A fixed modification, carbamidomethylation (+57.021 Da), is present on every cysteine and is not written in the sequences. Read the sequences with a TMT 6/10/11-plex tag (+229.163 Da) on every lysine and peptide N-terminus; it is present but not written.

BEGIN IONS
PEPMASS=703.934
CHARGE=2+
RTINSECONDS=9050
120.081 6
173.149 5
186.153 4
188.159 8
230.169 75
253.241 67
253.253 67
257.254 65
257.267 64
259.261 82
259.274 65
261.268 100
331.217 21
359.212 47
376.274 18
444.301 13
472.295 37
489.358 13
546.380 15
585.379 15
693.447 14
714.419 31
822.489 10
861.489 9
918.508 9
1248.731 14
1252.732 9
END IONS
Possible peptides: {"ELLEFGLK": "confident"}
PTMs: only the fixed ones
Molecular formula: C61[13C]8H113N11[15N]2O17
Matched intensity: 38%
Bond coverage: 7 of 7
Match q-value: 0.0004
Precursor neutral mass: 1405.853 Da
Peak identities:
120.081: Imm-F
230.169: intact tag
331.217: a1
359.212: b1
376.274: y1
444.301: a2
472.295: b2
489.358: y2
546.380: y3
585.379: b3
693.447: y4
714.419: b4
822.489: y5
861.489: b5
918.508: b6

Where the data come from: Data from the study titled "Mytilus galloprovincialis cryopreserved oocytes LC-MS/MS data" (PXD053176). The material is from Mytilus galloprovincialis. Sample conditions: material: oocytes; multiplexed conditions: seawater control, DMSO 1.5 M, ethylene glycol 1.5 M, each cryoprotectant with flash freezing or monitored slow freezing; fraction: 5. Proteins were subjected to digestion with trypsin. Instrument = LTQ Orbitrap Elite.